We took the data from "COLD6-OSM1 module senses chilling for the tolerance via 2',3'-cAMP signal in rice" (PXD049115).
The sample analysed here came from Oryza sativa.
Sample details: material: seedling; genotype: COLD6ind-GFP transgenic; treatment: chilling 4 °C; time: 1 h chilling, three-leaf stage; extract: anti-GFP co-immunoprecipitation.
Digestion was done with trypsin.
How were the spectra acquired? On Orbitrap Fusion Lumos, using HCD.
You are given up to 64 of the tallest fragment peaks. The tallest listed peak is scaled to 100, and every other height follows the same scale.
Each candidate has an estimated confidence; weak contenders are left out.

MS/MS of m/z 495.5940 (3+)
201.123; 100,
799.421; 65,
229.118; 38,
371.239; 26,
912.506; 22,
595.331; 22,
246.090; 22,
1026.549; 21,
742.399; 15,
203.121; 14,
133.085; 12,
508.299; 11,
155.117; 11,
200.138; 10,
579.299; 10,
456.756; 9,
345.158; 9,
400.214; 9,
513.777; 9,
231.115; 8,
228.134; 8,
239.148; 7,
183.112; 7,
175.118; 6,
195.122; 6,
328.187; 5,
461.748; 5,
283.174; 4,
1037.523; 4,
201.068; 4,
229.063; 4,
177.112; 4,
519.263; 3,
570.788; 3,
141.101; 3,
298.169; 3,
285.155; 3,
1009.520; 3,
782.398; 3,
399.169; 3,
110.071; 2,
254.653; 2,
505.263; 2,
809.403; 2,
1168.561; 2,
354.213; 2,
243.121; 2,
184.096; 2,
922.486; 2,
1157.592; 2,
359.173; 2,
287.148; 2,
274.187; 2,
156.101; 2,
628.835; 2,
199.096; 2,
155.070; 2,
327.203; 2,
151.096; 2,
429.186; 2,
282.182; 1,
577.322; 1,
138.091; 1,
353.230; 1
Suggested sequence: DLVMNLGFSHPVR
Conf.: 99%
PTMs: none
Calculated mass: 1483.7606 Da
Matched intensity: 82%
Backbone bonds with an ion: 11 of 12
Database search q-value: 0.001
Order not shown by the fragments: D1-L2
Explained peaks: 110.071 immonium H; 175.118 y1; 200.138 internal NL-CO; 201.123 a2; 203.121 internal VM-CO; 228.134 internal NL; 229.118 b2; 231.115 internal VM; 246.090 internal MN; 254.653 y4++; 274.187 y2; 285.155 internal NLG; 298.169 y5++; 328.187 b3; 345.158 internal VMN; 353.230 y3-H2O; 354.213 y3-NH3; 359.173 internal MNL; 371.239 y3; 400.214 y7++; 429.186 internal GFSH; 456.756 y8++; 505.263 y9-NH3++; 508.299 y4; 513.777 y9++; 570.788 y10-NH3++; 577.322 y5-H2O; 579.299 y10++; 595.331 y5; 628.835 y11++; 742.399 y6; 782.398 y7-NH3; 799.421 y7; 912.506 y8; 1009.520 y9-NH3; 1026.549 y9; 1157.592 y10